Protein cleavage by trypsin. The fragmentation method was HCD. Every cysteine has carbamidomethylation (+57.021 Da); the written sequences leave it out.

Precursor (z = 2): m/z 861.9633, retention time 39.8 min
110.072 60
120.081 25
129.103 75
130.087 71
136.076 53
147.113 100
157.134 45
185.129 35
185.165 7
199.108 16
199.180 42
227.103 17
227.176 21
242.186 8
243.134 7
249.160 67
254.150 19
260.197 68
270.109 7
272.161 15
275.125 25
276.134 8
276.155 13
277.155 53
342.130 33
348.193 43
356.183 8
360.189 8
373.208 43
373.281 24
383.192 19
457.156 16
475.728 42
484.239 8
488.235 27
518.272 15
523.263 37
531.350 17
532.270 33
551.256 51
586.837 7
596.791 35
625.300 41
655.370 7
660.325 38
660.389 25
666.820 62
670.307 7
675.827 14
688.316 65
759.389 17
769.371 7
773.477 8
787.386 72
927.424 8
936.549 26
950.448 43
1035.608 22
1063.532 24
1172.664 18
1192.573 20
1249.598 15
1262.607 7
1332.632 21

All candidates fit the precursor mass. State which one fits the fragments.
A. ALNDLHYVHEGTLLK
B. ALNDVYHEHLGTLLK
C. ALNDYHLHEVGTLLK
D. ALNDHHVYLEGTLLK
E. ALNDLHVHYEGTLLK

D
How many b and y ions match? 14 for A, 11 for B, 11 for C, 23 for D and 14 for E.

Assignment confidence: 99%
Annotation:
imm. H: 110.072
y1-H2O: 129.103
y1-NH3: 130.087
imm. Y: 136.076
y1: 147.113
a2: 157.134
b2: 185.129
internal LL-CO: 199.180
internal LL: 227.176
y2-H2O: 242.186
internal LE: 243.134
internal YL-CO: 249.160
internal GTL-H2O: 254.150
y2: 260.197
internal GTL: 272.161
internal HH: 275.125
internal YL: 277.155
y3: 373.281
b8++: 475.728
b9-H2O++: 523.263
y5: 531.350
b9++: 532.270
b5: 551.256
y10++: 586.837
b10++: 596.791
b11++: 625.300
y11++: 655.370
a6: 660.325
y6: 660.389
b12-H2O++: 666.820
b6-H2O: 670.307
b12++: 675.827
b6: 688.316
a7: 759.389
b7-H2O: 769.371
y7: 773.477
b7: 787.386
b8: 950.448
y9: 1035.608
b9: 1063.532
y10: 1172.664
b10: 1192.573
b11: 1249.598
b12-H2O: 1332.632